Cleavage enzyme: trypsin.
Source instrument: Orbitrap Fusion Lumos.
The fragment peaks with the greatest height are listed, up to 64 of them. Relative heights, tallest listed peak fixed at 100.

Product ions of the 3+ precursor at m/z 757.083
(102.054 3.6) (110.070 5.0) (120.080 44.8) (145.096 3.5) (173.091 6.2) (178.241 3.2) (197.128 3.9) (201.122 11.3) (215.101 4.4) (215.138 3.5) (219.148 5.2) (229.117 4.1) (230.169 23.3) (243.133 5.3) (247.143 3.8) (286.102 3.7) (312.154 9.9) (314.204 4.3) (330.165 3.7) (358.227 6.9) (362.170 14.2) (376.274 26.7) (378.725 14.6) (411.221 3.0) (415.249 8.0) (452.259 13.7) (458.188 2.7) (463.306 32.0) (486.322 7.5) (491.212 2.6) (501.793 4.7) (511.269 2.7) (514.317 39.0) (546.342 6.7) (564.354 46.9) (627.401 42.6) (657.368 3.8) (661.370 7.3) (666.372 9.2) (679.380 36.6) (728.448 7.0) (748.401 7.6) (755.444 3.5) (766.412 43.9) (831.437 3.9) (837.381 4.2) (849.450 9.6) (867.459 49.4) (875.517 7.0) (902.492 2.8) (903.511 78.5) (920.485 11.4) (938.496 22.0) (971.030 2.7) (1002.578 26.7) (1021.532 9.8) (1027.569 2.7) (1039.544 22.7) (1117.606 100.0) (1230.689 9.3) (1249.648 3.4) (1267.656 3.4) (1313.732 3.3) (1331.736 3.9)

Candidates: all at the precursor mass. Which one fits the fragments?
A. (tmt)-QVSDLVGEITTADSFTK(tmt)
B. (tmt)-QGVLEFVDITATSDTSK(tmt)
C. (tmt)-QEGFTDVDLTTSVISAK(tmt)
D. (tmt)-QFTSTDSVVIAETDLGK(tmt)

The answer is B. Matched b and y ions per candidate: 2 for A, 18 for B, 2 for C and 2 for D.

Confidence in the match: confident
Annotation:
* 1117.606 = b8
* 903.511 = b6
* 867.459 = y6
* 564.354 = y3
* 120.080 = immonium F
* 766.412 = y5
* 627.401 = b4
* 514.317 = b3
* 679.380 = y4
* 463.306 = y2
* 1002.578 = b7
* 376.274 = y1
* 230.169 = whole tag
* 1039.544 = y8
* 938.496 = y7
* 362.170 = int FVD
* 920.485 = y7-H2O
* 201.122 = int DI-CO
* 312.154 = int DIT-H2O
* 1021.532 = y8-H2O
* 849.450 = y6-H2O
* 1230.689 = b9
* 415.249 = b2
* 748.401 = y5-H2O
* 486.322 = a3
* 661.370 = y4-H2O
* 875.517 = a6
* 358.227 = b1
* 546.342 = y3-H2O
* 173.091 = int TA
* 243.133 = int LE
* 219.148 = int FV-CO
* 215.101 = int VD
* 229.117 = int DI
* 1331.736 = b10
* 197.128 = int IT-H2O
* 247.143 = int FV
* 330.165 = int DIT
* 102.054 = immonium E
* 215.138 = int IT
* 145.096 = int TA-CO
* 1249.648 = y10-H2O
* 1267.656 = y10
* 1313.732 = b10-H2O
* 511.269 = y8-H2O++
* 491.212 = int EFVD